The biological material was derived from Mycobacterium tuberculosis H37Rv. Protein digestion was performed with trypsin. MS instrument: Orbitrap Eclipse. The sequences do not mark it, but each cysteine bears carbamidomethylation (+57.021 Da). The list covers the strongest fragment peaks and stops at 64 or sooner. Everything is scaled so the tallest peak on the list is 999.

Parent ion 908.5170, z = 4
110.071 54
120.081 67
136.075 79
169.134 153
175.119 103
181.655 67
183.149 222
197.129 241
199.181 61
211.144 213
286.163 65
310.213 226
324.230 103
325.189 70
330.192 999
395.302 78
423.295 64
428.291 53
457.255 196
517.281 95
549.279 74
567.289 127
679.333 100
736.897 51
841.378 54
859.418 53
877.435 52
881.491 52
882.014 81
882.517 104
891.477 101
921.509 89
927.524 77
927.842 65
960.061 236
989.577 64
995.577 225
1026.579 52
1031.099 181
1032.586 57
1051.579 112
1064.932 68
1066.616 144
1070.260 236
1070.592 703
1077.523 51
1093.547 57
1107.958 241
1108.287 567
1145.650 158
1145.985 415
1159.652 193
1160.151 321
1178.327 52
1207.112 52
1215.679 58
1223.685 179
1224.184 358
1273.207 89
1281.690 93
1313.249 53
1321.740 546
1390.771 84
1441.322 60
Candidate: VPLIGGTITHPVQGEAAAGVVLLRPASPGTGVIAGGAAR - probable, 90%
Chemical formula: C161H272N48O47
Calculated monoisotopic mass: 3630.0369 Da
Precursor mass error: +0.5 ppm
Species: Mycobacterium tuberculosis
Assignments:
- y1, 175.119
- y12, 1026.579
- y15, 1281.690
- y19++, 882.014
- y21++, 960.061
- y22++, 995.577
- y23++, 1031.099
- y24++, 1066.616
- y26++, 1159.652
- y27++, 1223.685
- y28++, 1273.207
- y29++, 1321.740
- y29+++, 881.491
- y35+++, 1070.260
- y36+++, 1107.958
- y37+++, 1145.650
- b2, 197.129
- b3, 310.213
- b4, 423.295
- b10, 989.577
- y29-NH3++, 1313.249
- b22-NH3++, 1032.586
- b25-NH3++, 1215.679
- a2, 169.134
- a4, 395.302
- internal PLI, 324.230
- internal PVQ, 325.189
- imm H, 110.071
- y19++ 13C, 882.517
- y35+++ 13C, 1070.592
- y36+++ 13C, 1108.287
- y37+++ 13C, 1145.985
- y26++ 13C, 1160.151
- y27++ 13C, 1224.184